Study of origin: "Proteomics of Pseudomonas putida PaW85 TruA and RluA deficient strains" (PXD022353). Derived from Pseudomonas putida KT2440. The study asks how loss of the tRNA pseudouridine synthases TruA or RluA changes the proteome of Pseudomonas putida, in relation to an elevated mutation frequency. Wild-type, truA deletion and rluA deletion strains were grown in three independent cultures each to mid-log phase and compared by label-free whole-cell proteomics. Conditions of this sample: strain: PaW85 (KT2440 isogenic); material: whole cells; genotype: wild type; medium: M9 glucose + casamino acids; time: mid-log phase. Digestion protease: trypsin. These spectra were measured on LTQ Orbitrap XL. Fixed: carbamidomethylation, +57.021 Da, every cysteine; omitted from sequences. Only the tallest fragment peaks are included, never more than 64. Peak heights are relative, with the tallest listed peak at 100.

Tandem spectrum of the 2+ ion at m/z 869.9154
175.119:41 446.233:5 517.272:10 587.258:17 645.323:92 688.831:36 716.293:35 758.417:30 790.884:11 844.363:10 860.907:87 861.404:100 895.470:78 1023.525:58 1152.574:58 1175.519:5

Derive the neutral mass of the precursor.
1737.816 Da, calculated as (m/z − 1.00728) × 2.

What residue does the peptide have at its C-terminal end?
Arginine, written R.

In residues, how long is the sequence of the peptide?
Residues: 16.

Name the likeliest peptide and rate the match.
ASGFSHEQHLQAAAER
Estimated probability: 99%

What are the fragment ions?
y1 = 175.12; y4 = 446.23; y5 = 517.27; y6 = 645.32; y7 = 758.42; y8 = 895.47; y9 = 1023.53; y10 = 1152.57; y12(2+) = 688.83; y14(2+) = 790.88; b6 = 587.26; b7 = 716.29; b8 = 844.36; prec-H2O(2+) = 860.91; prec-NH3(2+) = 861.40